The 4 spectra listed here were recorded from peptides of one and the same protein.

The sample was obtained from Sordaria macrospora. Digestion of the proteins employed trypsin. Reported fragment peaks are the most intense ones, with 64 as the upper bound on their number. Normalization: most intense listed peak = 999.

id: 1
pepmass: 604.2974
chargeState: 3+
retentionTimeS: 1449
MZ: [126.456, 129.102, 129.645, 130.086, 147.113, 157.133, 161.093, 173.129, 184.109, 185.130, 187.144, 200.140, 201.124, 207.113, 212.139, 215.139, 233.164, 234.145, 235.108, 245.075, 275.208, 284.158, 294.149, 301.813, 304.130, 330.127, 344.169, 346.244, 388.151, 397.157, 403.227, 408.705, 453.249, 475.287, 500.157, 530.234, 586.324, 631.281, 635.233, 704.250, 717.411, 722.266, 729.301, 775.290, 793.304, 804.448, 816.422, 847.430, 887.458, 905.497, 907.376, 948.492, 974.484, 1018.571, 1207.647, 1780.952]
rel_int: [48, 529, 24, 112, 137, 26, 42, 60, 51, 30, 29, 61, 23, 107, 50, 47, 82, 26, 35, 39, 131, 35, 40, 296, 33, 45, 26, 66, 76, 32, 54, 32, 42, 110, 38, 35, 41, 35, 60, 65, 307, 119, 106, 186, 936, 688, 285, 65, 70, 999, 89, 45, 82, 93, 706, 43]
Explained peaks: 129.102 (y1-H2O); 130.086 (y1-NH3); 147.113 (y1); 157.133 (internal-AL-CO); 173.129 (internal-SL-CO); 185.130 (internal-AL); 187.144 (internal-LT-CO); 200.140 (internal-AK); 201.124 (internal-SL); 212.139 (b2-CH4SO); 215.139 (internal-LT); 245.075 (internal-DE); 275.208 (y2); 330.127 (internal-EEA); 346.244 (y3); 388.151 (b7-H2O^2+); 397.157 (b7^2+); 453.249 (y8^2+); 475.287 (y4); 586.324 (y5-H2O); 635.233 (b5); 704.250 (b6-H2O); 717.411 (y6); 722.266 (b6); 729.301 (b7-CH4SO); 775.290 (b7-H2O); 793.304 (b7); 804.448 (y7); 905.497 (y8); 1018.571 (y9)
Peptide call: M[+15.9949]KDEDSALTSLEEAKK
P(correct): 99%
Runners-up: none found

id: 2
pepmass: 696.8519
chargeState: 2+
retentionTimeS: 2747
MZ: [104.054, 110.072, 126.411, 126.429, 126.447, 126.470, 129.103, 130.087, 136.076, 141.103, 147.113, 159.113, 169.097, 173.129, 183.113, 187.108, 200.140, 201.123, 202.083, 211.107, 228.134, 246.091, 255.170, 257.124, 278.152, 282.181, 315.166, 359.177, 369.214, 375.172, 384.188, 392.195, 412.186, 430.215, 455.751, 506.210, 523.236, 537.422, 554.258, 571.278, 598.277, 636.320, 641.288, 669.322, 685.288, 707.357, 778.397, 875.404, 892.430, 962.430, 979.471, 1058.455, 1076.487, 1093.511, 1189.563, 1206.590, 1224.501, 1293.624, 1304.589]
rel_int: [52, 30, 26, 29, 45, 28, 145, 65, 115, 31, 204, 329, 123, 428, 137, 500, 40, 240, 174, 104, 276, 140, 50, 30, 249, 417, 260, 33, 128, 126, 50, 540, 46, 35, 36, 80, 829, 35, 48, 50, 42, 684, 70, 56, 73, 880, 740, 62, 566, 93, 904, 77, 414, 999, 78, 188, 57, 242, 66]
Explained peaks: 104.054 (immonium M); 129.103 (y1-H2O); 130.087 (y1-NH3); 147.113 (y1); 159.113 (a2); 169.097 (b2-H2O); 173.129 (internal-SL-CO); 183.113 (internal-SL-H2O); 187.108 (b2); 200.140 (internal-LN-CO); 201.123 (internal-SL); 202.083 (internal-NS); 228.134 (internal-LN); 246.091 (internal-MN); 257.124 (internal-NAA); 278.152 (y2); 282.181 (b3-H2O); 315.166 (internal-SLN); 359.177 (internal-LMN); 375.172 (y3-NH3); 392.195 (y3); 430.215 (internal-ALMN); 506.210 (y4-NH3); 523.236 (y4); 598.277 (b6-NH3); 636.320 (y5); 669.322 (b7-NH3); 707.357 (y6); 778.397 (y7); 875.404 (y8-NH3); 892.430 (y8); 979.471 (y9); 1076.487 (y10-NH3); 1093.511 (y10); 1189.563 (y11-NH3); 1206.590 (y11); 1293.624 (y12)
Peptide call: VSLNSNAALMNMK
P(correct): 99%
Runners-up: none found

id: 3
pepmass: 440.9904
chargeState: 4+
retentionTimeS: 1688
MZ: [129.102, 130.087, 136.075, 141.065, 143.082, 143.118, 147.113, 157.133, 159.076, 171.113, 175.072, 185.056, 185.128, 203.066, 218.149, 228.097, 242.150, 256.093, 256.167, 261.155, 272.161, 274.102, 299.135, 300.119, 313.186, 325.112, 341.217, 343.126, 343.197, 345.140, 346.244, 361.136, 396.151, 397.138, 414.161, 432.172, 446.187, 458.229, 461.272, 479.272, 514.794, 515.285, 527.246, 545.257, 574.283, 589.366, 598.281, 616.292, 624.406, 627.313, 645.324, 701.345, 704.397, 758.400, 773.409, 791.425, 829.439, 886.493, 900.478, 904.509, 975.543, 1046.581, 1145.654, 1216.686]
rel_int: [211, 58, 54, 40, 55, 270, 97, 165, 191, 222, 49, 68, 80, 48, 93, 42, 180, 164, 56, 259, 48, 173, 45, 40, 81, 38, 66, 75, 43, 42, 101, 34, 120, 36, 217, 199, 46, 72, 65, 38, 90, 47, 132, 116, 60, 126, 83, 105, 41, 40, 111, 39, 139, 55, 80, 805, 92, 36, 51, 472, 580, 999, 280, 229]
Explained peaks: 129.102 (y1-H2O); 130.087 (y1-NH3); 141.065 (b2-H2O); 143.082 (internal-AA); 143.118 (internal-AV-CO); 147.113 (y1); 157.133 (internal-AL-CO); 159.076 (b2); 171.113 (internal-AV); 175.072 (internal-DS-CO); 185.056 (internal-DS-H2O); 185.128 (internal-AL); 203.066 (internal-DS); 218.149 (y2); 242.150 (internal-AVA); 256.093 (b3-H2O); 256.167 (internal-ALA); 272.161 (internal-SAL); 274.102 (b3); 313.186 (internal-AVAA); 343.126 (b4-H2O); 343.197 (internal-SALA); 345.140 (internal-ADSA); 346.244 (y3); 361.136 (b4); 414.161 (b5-H2O); 432.172 (b5); 446.187 (internal-SDKD); 461.272 (y4); 479.272 (y9-H2O^2+); 514.794 (y10-H2O^2+); 515.285 (y10-NH3^2+); 527.246 (b6-H2O); 545.257 (b6); 589.366 (y5); 598.281 (b7-H2O); 616.292 (b7); 704.397 (y6); 773.409 (y7-H2O); 791.425 (y7); 886.493 (y8-H2O); 904.509 (y8); 975.543 (y9); 1046.581 (y10); 1145.654 (y11); 1216.686 (y12)
Peptide call: SADSALAVAAISDKDKAK
P(correct): 99%
Runners-up: none found

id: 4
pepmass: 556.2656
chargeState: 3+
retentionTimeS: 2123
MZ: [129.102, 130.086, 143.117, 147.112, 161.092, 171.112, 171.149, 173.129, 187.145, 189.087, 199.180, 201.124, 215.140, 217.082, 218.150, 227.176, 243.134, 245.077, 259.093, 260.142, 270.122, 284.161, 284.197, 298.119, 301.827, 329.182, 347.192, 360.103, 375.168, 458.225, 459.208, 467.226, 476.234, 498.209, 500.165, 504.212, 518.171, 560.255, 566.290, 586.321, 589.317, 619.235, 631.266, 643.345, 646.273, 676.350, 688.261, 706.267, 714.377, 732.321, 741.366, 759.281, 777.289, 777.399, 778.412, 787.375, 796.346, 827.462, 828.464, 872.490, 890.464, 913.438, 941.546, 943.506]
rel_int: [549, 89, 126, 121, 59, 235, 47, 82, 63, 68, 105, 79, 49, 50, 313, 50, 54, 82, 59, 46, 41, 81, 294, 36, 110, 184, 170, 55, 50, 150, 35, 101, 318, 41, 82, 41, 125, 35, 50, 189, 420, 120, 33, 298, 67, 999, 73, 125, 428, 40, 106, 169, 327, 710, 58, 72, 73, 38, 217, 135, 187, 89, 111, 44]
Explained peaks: 129.102 (y1-H2O); 130.086 (y1-NH3); 147.112 (y1); 161.092 (internal-TS-CO); 187.145 (internal-LT-CO); 189.087 (internal-TS); 201.124 (y2-NH3); 215.140 (internal-LT); 217.082 (internal-DE-CO); 218.150 (y2); 243.134 (internal-LE); 245.077 (internal-DE); 259.093 (internal-EE); 260.142 (b2); 329.182 (y3-H2O); 347.192 (y3); 360.103 (internal-DED); 375.168 (b3); 458.225 (y4-H2O); 459.208 (y4-NH3); 476.234 (y4); 504.212 (b4); 589.317 (y5); 619.235 (b5); 676.350 (y6); 688.261 (b6-H2O); 706.267 (b6); 777.399 (y7); 943.506 (y9-H2O)
Peptide call: MKDEDSALTSLEEAK
P(correct): 99%
Runners-up: none found
Probable second peptide in the scan: AVLIAGPPSTGK, 2+, precursor 555.83. Ions: 171.112 (b2); 284.197 (b3); 586.321 (y6); 714.377 (y8); 827.462 (y9)

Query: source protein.
peptidylprolyl isomerase (SMACR_06278, A0A8S9A301).

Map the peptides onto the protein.
VSLNSNAALMNMK (274-286), SADSALAVAAISDKDKAK (296-313), MKDEDSALTSLEEAK (325-339), MKDEDSALTSLEEAKK (325-340).

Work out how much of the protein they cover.
47 of 375 amino acid residues (13%).